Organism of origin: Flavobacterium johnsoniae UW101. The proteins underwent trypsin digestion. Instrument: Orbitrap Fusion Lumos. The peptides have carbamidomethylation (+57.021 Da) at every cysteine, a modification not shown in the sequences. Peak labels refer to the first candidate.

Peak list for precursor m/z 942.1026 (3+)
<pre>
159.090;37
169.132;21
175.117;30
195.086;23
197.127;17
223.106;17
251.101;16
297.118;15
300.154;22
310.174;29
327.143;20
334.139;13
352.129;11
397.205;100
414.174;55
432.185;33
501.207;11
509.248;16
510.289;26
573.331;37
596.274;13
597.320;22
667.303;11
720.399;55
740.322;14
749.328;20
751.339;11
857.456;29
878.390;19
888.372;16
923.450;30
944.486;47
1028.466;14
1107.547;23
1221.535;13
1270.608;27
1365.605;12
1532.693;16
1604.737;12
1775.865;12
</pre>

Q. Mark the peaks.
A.
175.117	y1 +R
573.331	y5
720.399	y6 +F
857.456	y7 +H
944.486	y8 +S
1107.547	y9 +Y
1270.608	y10 +Y
1532.693	y12 +FD
251.101	b2 +YS
888.372	b8
1221.535	b11 +YGL
334.139	b3-H2O
223.106	a2

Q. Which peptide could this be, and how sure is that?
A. YSTDNIGHYGLAFDYYSHFTSPIR, very strong

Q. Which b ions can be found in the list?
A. b2, b8 and b11.

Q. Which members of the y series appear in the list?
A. y1, y5, y6, y7, y8, y9, y10 and y12.

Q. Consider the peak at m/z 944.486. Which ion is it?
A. You are looking at y8 at m/z 944.486, which corresponds to the last 8 residues (SHFTSPIR), charge 1+.

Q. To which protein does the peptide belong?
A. Ribonuclease R (rnr, A5FL71), residues 557 to 580.